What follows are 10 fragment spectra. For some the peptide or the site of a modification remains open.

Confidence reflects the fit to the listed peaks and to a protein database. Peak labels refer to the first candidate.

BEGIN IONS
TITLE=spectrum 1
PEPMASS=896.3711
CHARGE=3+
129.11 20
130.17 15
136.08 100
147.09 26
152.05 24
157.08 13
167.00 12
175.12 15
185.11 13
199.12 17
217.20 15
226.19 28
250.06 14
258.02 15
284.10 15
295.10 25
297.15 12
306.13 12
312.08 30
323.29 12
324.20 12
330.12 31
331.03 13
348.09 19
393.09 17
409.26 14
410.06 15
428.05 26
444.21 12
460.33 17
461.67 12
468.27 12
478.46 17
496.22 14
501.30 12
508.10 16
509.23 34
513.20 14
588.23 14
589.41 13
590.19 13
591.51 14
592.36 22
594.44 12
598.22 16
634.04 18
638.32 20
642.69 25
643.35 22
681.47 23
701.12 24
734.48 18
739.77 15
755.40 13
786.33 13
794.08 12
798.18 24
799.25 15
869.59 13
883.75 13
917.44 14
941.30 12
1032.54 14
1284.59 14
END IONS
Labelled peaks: 147.09 y1 +K | 284.10 y2 +H | 509.23 y4 +PQ | 734.48 y6 +PK | 638.32 y10(2+) | 217.20 b2 +DT | 330.12 b3 +L | 755.40 b13(2+) | 129.11 y1-18 | 199.12 b2-18 | 312.08 b3-18 | 513.20 b5-18 | 917.44 y8-98 or y15-98(2+) | 136.08 immonium Y
First choice: DTLSNPQS(ph)PQPS(ph)PYNS(ph)PKPQHK [0.35]; or DTLS(ph)NPQS(ph)PQPSPYNS(ph)PKPQHK [0.15]; or DTLS(ph)NPQSPQPS(ph)PYNS(ph)PKPQHK [0.10]; or DT(ph)LSNPQS(ph)PQPSPYNS(ph)PKPQHK [0.05]
Positional isomers that this scan does not fully resolve.

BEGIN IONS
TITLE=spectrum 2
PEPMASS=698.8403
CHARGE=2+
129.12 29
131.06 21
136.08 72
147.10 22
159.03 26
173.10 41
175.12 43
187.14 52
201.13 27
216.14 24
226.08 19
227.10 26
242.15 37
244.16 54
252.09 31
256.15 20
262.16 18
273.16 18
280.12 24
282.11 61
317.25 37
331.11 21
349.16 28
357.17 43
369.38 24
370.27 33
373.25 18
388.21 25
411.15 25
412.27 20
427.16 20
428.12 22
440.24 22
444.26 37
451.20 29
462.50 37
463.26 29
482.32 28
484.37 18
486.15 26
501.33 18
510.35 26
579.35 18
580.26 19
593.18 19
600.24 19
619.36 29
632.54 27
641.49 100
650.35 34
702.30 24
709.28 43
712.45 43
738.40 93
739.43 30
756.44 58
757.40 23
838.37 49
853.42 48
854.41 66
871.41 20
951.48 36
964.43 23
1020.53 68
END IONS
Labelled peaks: 147.10 y1 +K | 486.15 y4 +ATS(ph) | 854.41 y8 | 187.14 b2 +VS | 428.12 b4 +LQ | 129.12 y1-18 | 216.14 y2-98 | 317.25 y3-98 | 388.21 y4-98 | 501.33 y5-98 | 756.44 y8-98 | 871.41 y9-98 | 282.11 b3-18 | 411.15 b4-17 | 964.43 b10-18 | 159.03 a2 | 650.35 precursor-98(2+)
First choice: VSLQDPSALATS(ph)K [0.85]; or VSLQDPSALAT(ph)SK [0.10]
Positional isomers that this scan does not fully resolve.
Molecular formula: C56H98N15O24P
Bond coverage: 5 of 12
Protein match: Microtubule-associated protein 2 (Map2, P20357)

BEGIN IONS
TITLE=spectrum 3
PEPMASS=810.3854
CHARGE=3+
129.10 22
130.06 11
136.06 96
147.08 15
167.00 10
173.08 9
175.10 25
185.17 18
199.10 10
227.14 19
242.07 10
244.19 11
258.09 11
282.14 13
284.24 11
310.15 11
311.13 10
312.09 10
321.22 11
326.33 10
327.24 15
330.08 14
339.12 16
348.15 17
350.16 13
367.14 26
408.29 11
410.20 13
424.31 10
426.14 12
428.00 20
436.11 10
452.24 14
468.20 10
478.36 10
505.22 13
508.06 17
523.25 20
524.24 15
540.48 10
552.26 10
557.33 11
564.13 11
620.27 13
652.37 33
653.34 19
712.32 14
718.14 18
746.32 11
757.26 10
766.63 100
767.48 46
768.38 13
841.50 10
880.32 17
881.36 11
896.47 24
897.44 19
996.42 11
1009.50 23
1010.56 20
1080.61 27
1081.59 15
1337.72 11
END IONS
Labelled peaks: 175.10 y1 +R | 652.37 y6 | 896.47 y8 +ED | 1009.50 y9 +L | 1080.61 y10 +A | 1337.72 y13 +SGL | 766.63 y15(2+) +PP | 258.09 b2 +QE | 718.14 y14(2+) or b15-98(2+) | 880.32 b8-18 or b17-18(2+) | 1081.59 y10+i
First choice: QES(ph)GSSLEPPSGLALEDGAHVLR [0.70]; or QESGS(ph)SLEPPSGLALEDGAHVLR [0.20]; or QESGSS(ph)LEPPSGLALEDGAHVLR [0.10]
Positional isomers that this scan does not fully resolve.
Protein match: Trafficking protein particle complex subunit 10 (Trappc10, Q3TLI0)

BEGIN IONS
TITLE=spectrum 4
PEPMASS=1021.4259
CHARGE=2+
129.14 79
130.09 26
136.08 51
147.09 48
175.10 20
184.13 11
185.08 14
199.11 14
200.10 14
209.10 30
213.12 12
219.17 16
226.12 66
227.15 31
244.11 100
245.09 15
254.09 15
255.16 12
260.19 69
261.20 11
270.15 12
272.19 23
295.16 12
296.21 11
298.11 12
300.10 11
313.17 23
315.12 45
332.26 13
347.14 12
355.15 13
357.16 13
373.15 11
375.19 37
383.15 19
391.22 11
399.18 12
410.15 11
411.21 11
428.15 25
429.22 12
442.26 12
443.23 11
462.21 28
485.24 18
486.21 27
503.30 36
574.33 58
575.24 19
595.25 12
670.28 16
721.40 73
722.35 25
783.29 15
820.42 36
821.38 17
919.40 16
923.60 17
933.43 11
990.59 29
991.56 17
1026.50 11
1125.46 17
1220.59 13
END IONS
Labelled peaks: 147.09 y1 +K | 260.19 y2 +L | 375.19 y3 +D | 503.30 y4 +Q | 574.33 y5 +A | 721.40 y6 +F | 820.42 y7 +V | 933.43 y8 +L | 990.59 y9 +G | 1220.59 y11 +TE | 244.11 b2 +DK | 411.21 b3 +S(ph) | 129.14 y1-18 | 357.16 y3-18 | 485.24 y4-18 | 486.21 y4-17 | 226.12 b2-18 | 313.17 b3-98 | 428.15 b4-98 | 595.25 b5-98 | 383.15 a3 | 575.24 y5+i | 722.35 y6+i | 821.38 y7+i | 991.56 y9+i
First choice: DKS(ph)DS(ph)ETEGLVFAQDLK [0.95]
Molecular formula: C80H130N20O38P2
Bond coverage: 12 of 16
Protein match: Band 4.1-like protein 1 (Epb41l1, Q9Z2H5)

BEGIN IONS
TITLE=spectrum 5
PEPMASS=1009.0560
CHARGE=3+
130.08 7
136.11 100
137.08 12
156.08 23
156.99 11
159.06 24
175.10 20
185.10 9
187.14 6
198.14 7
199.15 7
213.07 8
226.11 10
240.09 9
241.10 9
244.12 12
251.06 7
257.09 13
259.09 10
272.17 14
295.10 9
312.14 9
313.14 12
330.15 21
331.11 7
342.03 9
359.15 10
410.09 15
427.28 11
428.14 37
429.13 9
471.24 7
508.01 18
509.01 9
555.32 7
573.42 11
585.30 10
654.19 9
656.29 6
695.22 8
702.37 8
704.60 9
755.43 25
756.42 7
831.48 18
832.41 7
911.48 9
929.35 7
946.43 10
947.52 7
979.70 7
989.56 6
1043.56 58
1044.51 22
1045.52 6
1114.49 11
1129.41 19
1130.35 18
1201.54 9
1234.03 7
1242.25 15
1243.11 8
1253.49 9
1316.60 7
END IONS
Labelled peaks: 175.10 y1 +R | 359.15 y3 +AL | 573.42 y5 +TL | 702.37 y6 +E | 831.48 y7 +E | 946.43 y8 +D | 1043.56 y9 +P | 1114.49 y10 +A | 1201.54 y11 +S | 1316.60 y12 +D | 244.12 b2 +RS | 555.32 y5-18 | 929.35 y8-17 | 226.11 b2-18 | 313.14 b3-18 | 832.41 y7+i | 947.52 y8+i | 1044.51 y9+i
First choice: RSSSNES(ph)FS(ph)SNQS(ph)ADSAPDEETLALR [0.10]; or RSSSNES(ph)FS(ph)S(ph)NQSADSAPDEETLALR [0.10]; or RSSS(ph)NESFS(ph)SNQS(ph)ADSAPDEETLALR [0.05]; or RSSS(ph)NESFS(ph)S(ph)NQSADSAPDEETLALR [0.05]
Positional isomers that this scan does not fully resolve.

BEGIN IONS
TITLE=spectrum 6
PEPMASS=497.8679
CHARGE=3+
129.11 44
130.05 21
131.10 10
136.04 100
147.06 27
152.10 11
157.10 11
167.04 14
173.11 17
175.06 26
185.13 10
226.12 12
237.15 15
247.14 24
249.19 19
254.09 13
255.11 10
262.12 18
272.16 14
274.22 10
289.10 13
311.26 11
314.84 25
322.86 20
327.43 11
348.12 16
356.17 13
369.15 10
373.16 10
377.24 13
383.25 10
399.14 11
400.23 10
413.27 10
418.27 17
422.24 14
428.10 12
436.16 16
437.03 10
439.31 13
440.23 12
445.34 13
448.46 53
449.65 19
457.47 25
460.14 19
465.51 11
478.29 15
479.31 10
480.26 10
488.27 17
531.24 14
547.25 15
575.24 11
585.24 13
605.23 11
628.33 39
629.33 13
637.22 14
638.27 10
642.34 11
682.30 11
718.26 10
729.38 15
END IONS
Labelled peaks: 147.06 y1 +K | 262.12 y2 +D | 478.29 y4 +SE | 575.24 y5 +P | 428.10 y7(2+) +IS(ph) | 682.30 y11(2+) | 637.22 b5 | 129.11 y1-18 | 465.51 precursor-98(3+) | 136.04 immonium Y
First choice: KYDDDIS(ph)PSEDK [0.98]
Molecular formula: C59H91N14O29P
Bond coverage: 6 of 11
Protein match: Kinesin light chain 1 (Klc1, O88447)

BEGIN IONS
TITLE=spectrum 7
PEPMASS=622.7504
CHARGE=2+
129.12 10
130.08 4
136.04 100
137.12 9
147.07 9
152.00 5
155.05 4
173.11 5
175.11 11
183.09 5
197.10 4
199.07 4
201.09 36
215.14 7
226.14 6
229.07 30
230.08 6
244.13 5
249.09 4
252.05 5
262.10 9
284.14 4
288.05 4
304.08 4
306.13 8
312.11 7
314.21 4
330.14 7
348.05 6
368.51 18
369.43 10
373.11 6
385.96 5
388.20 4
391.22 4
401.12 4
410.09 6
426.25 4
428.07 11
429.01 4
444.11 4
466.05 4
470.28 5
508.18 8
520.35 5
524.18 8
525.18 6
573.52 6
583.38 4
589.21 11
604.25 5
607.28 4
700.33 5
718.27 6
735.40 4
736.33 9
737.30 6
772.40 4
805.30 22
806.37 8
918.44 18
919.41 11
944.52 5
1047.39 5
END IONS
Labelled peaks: 147.07 y1 +K | 262.10 y2 +D | 391.22 y3 +E | 520.35 y4 +E | 607.28 y5 +S | 736.33 y6 +E | 368.51 y6(2+) | 229.07 b2 +VE | 129.12 y1-18 | 244.13 y2-18 | 373.11 y3-18 | 589.21 y5-18 | 718.27 y6-18 | 805.30 y7-98 | 918.44 y8-98 | 1047.39 y9-98 | 524.18 y9-98(2+) | 201.09 a2 | 314.21 a3 | 737.30 y6+i | 806.37 y7-98+i | 919.41 y8-98+i
First choice: VELS(ph)ESEEDK [0.90]; or VELSES(ph)EEDK [0.05]
Positional isomers that this scan does not fully resolve.
Molecular formula: C47H78N11O26P
Bond coverage: 7 of 9
Protein match: Serine/arginine repetitive matrix protein 1 (Srrm1, Q52KI8)

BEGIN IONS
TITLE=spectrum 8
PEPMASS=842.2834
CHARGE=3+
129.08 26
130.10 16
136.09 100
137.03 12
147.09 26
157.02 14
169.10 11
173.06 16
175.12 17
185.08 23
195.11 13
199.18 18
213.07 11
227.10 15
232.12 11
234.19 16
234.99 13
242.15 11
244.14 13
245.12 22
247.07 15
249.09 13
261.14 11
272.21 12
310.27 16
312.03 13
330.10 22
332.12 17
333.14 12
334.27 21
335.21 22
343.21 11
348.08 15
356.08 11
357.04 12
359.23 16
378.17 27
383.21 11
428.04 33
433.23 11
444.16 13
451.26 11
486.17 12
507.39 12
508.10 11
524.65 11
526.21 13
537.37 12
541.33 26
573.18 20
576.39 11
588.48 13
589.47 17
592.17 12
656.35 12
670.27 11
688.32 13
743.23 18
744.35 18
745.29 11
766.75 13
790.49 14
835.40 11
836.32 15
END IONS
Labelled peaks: 147.09 y1 +K | 234.19 y2 +S | 378.17 y4 +GS | 541.33 y5 +Y | 656.35 y6 +D | 743.23 y7 +S | 129.08 y1-18 | 185.08 b2-98 | 242.15 b3-98 | 444.16 b5-98 | 573.18 b6-98 | 670.27 b12-98(2+) | 312.03 a3 | 136.09 immonium Y
First choice: DS(ph)GSDEDFLM(ox)EDDDDSDYGSSK [0.80]; or DSGS(ph)DEDFLM(ox)EDDDDSDYGSSK [0.20]
Positional isomers that this scan does not fully resolve.
Protein match: Nuclear ubiquitous casein and cyclin-dependent kinase substrate 1 (Nucks1, Q80XU3)

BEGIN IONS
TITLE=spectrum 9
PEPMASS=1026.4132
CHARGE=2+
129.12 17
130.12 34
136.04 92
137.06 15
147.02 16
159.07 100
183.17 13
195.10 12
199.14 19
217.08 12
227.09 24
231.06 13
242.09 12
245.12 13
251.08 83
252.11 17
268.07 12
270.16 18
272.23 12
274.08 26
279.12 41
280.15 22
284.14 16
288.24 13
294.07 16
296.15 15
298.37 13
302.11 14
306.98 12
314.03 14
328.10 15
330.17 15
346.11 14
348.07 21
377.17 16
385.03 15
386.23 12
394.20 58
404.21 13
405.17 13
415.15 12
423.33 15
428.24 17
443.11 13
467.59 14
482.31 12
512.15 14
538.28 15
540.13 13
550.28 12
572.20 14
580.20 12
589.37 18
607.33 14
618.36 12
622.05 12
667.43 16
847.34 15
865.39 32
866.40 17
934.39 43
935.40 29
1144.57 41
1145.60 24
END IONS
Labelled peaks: 147.02 y1 +K | 294.07 y2 +F | 423.33 y3 +E | 538.28 y4 +D | 667.43 y5 +E | 865.39 y7 +PT | 622.05 y10(2+) +PLS(ph) | 279.12 b2 +DY | 394.20 b3 +D | 580.20 b4 +W | 129.12 y1-18 | 130.12 y1-17 | 405.17 y3-18 | 847.34 y7-18 | 934.39 y8-98 | 1144.57 y10-98 | 251.08 a2 | 136.04 immonium Y | 159.07 immonium W | 866.40 y7+i | 935.40 y8-98+i
First choice: DYDWTEPLS(ph)PTEDEFK [0.95]
Molecular formula: C89H123N18O36P
Bond coverage: 10 of 15
Protein match: Dipeptidyl peptidase 9 (Dpp9, Q8BVG4)

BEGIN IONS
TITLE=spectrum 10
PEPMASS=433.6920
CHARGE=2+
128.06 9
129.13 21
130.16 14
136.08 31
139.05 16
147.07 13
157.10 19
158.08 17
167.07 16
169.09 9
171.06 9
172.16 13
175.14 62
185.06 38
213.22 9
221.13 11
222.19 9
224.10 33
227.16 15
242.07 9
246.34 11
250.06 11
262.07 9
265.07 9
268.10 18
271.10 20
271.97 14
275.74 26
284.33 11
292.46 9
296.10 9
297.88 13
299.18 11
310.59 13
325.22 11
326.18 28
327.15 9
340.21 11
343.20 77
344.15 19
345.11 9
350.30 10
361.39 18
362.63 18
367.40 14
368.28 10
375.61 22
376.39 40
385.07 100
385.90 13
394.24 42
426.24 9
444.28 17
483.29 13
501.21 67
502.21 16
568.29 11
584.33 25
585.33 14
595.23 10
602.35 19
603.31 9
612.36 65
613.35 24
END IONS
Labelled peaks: 175.14 y1 +R | 343.20 y3 +PA | 444.28 y4 +T | 501.21 y5 +G | 602.35 y6 +T | 265.07 b2 +S(ph)P | 157.10 y1-18 | 326.18 y3-17 | 483.29 y5-18 | 584.33 y6-18 | 167.07 b2-98 | 268.10 b3-98 | 325.22 y3-18 or b4-98 | 426.24 b5-98 or y4-18 | 385.07 precursor-98(2+) | 502.21 y5+i | 603.31 y6+i
First choice: S(ph)PTGTPAR [0.99]
Molecular formula: C32H56N11O15P
Bond coverage: 5 of 7
Protein match: Transformer-2 protein homolog alpha (Tra2a, Q6PFR5)

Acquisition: This one is from Mus musculus. Which instrument? Orbitrap Fusion Lumos. Fragment m/z values are accurate only to about 0.5.